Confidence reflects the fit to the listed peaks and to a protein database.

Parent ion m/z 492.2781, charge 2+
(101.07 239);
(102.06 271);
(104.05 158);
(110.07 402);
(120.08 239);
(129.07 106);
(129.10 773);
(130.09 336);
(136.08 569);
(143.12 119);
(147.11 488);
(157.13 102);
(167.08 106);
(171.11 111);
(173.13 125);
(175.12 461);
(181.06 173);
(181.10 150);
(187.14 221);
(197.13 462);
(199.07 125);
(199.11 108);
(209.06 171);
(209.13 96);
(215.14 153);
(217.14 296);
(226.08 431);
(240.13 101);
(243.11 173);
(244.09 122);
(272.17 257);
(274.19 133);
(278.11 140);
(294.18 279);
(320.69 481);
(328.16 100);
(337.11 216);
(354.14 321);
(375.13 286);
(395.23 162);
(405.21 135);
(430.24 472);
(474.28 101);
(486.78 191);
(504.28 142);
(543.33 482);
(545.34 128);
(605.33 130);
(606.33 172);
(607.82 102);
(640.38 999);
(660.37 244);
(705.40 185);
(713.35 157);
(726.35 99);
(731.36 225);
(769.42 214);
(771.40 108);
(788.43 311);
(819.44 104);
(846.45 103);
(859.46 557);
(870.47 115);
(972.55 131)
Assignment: LTEPPTAVR
Assignment confidence: 0.99
Modified residues: none
Intensity explained: 28%
Cleavages seen: 6 of 8
Residues whose order the peaks leave open: P5-A7
Annotation: 102.06 Imm-E | 175.12 y1 | 187.14 a2 | 197.13 b2-H2O | 215.14 b2 | 272.17 y5++ | 274.19 y2 | 320.69 y6++ | 543.33 y5 | 640.38 y6 | 769.42 y7 | 870.47 y8
Another precursor seems to contribute: ENQMIAQDRLEK (3+, m/z 492.25): 147.11 y1 | 244.09 b2 | 545.34 y4 | 660.37 y5 | 788.43 y6 | 859.46 y7 | 972.55 y8

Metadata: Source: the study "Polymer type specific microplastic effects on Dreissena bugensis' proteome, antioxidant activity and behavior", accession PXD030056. Organism: Dreissena rostriformis bugensis. Conditions of this sample: material: digestive gland. The protease used was trypsin. Spectra were acquired on Q Exactive HF-X.